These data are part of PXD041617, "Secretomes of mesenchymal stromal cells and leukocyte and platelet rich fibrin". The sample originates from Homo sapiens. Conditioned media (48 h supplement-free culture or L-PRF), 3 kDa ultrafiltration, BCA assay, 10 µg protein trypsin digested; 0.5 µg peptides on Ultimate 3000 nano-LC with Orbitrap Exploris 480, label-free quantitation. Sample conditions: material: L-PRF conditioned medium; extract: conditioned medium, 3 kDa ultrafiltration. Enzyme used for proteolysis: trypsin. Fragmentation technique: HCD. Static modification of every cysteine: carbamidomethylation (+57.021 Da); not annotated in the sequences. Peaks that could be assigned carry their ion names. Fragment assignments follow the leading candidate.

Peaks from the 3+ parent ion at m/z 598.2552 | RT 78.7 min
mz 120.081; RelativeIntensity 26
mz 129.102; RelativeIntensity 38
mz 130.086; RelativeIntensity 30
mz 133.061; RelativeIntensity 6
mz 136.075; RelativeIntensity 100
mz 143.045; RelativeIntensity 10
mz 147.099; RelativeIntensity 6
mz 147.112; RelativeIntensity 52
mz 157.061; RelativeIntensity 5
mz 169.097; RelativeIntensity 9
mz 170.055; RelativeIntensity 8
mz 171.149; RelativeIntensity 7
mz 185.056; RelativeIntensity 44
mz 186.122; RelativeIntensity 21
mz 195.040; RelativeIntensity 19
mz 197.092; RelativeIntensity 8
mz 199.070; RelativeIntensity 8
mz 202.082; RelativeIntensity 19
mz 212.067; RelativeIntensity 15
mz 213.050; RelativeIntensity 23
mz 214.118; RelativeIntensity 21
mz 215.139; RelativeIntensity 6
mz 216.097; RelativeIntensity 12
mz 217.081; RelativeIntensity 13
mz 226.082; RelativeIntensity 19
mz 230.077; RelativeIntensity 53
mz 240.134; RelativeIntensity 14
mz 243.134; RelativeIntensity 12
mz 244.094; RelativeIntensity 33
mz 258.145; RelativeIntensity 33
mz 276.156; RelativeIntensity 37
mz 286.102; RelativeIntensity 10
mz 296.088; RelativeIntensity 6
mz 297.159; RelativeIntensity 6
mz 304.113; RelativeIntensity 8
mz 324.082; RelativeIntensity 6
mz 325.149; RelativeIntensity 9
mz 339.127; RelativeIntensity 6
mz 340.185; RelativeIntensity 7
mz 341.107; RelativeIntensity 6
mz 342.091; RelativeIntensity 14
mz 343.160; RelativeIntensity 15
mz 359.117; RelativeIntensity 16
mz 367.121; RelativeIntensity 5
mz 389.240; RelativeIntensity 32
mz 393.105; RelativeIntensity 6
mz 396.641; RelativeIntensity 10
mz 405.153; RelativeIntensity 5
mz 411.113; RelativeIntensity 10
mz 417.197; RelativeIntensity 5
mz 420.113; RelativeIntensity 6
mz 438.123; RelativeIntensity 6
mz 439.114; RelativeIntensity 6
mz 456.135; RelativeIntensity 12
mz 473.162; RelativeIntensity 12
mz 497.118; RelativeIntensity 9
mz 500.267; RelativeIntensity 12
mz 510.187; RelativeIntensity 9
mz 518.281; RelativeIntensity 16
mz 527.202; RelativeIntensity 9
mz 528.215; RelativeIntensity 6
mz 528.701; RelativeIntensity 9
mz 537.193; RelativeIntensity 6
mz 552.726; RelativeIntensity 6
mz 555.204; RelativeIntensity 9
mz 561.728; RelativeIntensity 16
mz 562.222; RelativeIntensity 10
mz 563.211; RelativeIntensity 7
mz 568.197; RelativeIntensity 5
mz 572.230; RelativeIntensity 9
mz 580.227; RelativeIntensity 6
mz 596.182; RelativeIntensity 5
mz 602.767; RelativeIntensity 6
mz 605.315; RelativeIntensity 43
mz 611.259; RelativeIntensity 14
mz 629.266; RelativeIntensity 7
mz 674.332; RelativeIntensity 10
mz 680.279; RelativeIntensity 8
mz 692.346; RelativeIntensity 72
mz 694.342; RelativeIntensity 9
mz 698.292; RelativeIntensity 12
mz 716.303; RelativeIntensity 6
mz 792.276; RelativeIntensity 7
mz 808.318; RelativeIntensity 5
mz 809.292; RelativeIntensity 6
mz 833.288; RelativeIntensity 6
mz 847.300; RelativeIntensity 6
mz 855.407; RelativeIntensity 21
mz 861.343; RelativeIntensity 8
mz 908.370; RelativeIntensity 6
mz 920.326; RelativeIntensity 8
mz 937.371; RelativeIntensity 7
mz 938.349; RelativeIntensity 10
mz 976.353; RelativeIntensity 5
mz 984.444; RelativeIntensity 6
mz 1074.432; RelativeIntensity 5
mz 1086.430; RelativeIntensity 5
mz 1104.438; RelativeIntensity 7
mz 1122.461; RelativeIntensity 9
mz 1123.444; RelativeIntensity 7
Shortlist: not identified
Neutral mass: 1791.744 Da